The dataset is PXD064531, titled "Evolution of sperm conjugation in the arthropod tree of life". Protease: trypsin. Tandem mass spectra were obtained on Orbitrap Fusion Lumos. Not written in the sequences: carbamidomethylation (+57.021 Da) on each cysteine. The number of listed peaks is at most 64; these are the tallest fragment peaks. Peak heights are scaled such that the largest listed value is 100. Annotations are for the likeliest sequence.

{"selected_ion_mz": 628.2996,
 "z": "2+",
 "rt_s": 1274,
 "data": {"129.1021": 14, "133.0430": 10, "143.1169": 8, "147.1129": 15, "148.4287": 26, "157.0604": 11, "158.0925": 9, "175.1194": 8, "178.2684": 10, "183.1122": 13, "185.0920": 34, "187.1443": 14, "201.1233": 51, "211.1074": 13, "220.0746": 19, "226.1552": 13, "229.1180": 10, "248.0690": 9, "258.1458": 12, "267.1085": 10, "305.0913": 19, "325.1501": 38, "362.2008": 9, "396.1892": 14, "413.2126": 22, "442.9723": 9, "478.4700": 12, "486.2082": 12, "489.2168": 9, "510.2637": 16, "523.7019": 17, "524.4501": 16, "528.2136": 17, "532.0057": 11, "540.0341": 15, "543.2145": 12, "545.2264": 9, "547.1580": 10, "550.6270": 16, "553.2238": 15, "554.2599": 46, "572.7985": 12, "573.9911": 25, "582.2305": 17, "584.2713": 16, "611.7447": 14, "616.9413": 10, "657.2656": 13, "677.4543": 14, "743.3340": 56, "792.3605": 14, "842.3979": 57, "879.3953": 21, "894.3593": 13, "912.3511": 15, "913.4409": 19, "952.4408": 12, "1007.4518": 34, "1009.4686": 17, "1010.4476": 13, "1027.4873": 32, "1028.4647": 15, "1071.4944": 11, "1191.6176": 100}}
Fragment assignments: 147.1129 [y1], 413.2126 [y3], 743.3340 [y6], 842.3979 [y7], 913.4409 [y8], 1027.4873 [y9], 229.1180 [b2], 129.1021 [y1-H2O], 258.1458 [y2-H2O], 1009.4686 [y9-H2O], 1010.4476 [y9-NH3], 211.1074 [b2-H2O], 325.1501 [b3-H2O], 396.1892 [b4-H2O], 201.1233 [a2]
Suggested sequence: EVNAVNSEHEK
Probability correct: 99%
Error: +0.5 ppm
Matched intensity: 32%
Bond coverage: 6 of 10
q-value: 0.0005
Precursor neutral mass: 1254.585 Da
Order not fixed by the main ion series: E1-V2, N6-E8, H9-E10
Probably mixed in: CSGASACAQSQK [z=2] - 248.0690 [b2], 305.0913 [b3], 362.2008 [y3], 879.3953 [y8], 1007.4518 [y10]